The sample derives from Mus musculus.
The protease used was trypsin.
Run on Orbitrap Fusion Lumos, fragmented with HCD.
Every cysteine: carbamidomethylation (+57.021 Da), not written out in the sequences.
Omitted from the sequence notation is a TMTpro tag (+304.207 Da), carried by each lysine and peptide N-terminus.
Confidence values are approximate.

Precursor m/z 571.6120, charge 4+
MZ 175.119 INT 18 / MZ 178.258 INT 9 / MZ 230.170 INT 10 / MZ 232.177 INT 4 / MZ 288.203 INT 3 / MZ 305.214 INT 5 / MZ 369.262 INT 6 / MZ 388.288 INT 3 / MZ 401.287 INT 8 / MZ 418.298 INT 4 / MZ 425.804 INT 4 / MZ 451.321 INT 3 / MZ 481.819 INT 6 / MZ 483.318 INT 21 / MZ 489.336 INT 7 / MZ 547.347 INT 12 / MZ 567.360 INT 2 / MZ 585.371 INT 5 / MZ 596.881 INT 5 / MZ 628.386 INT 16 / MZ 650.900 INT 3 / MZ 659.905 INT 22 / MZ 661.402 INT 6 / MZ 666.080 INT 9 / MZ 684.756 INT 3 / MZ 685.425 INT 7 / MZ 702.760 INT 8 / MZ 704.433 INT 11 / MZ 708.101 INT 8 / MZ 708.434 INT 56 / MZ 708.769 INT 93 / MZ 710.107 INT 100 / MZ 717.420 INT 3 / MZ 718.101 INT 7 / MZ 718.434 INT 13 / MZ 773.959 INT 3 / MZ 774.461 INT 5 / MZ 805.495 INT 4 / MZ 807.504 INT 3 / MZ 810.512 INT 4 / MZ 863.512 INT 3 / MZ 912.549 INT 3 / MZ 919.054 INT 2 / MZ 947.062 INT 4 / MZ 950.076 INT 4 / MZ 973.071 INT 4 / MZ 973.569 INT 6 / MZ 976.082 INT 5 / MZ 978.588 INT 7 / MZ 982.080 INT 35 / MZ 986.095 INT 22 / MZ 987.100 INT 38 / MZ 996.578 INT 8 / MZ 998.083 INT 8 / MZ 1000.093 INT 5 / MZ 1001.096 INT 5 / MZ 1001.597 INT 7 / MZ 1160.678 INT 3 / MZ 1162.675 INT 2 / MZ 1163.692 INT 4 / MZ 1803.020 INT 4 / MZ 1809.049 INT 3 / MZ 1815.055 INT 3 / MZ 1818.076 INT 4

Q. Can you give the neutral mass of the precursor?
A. 2282.419 Da, where the mass equals 4 times (m/z − 1.00728).

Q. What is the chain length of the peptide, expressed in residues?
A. Residues: 11.

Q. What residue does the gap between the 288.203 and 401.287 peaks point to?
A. Spacing 113.084 -> leucine or isoleucine (L/I), residue mass 113.084.

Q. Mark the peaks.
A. 175.119 [y1], 288.203 [y2], 305.214 [intact tag], 369.262 [b1(2+)], 401.287 [y3], 425.804 [b2(2+)], 481.819 [y5(2+)], 483.318 [b3(2+)], 547.347 [b4(2+)], 567.360 [parent-17(4+)], 585.371 [b7(3+)], 596.881 [b5(2+)], 628.386 [b8(3+)], 650.900 [y8-18(2+)], 659.905 [y8(2+)], 661.402 [b6(2+)], 666.080 [b9(3+)], 717.420 [y9(2+)], 773.959 [y10(2+)], 774.461 [y10(2+) M+1]

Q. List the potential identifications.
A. KLDQVEKELLR
Confidence: confident